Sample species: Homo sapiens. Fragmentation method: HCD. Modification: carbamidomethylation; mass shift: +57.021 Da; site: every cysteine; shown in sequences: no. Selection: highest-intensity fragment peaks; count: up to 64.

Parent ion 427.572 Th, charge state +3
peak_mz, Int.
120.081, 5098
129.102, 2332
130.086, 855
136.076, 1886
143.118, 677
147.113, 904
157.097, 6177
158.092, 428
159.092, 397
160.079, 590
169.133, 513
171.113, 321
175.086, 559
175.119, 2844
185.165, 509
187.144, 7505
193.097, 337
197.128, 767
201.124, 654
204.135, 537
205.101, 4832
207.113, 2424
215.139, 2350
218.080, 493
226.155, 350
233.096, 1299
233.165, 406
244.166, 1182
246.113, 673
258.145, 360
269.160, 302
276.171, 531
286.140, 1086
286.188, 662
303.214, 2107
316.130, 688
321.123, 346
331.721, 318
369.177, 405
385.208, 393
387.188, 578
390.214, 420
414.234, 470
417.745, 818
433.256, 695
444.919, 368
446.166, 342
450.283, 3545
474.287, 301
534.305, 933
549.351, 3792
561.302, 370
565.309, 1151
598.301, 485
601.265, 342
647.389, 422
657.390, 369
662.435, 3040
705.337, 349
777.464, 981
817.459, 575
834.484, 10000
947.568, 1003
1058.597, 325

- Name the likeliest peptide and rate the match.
  TMTLGDIVFKR
How sure: 99%
Not ruled out: none in contention

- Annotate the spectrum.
  imm(F) at 120.081, internal LG-CO at 143.118, y1-NH3 at 158.092, internal LG at 171.113, y1 at 175.119, internal TL-CO at 187.144, internal TL-H2O at 197.128, a2 at 205.101, internal TL at 215.139, b2 at 233.096, internal FK at 276.171, internal LGD at 286.140, y2-NH3 at 286.188, y2 at 303.214, b3-H2O at 316.130, y5²⁺ at 331.721, internal GDIV at 385.208, internal TLGD at 387.188, y7²⁺ at 417.745, y3-NH3 at 433.256, y3 at 450.283, y8²⁺ at 474.287, y4 at 549.351, b6-H2O at 601.265, y5 at 662.435, y6 at 777.464, y7-NH3 at 817.459, y7 at 834.484, y8 at 947.568

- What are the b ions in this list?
  b2.

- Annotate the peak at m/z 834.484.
  mz=834.484; ion=y7; description=the last 7 residues (GDIVFKR), charge 1+

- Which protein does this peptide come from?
  Fatty acid-binding protein, liver (FABP1, P07148), residues 112 to 122.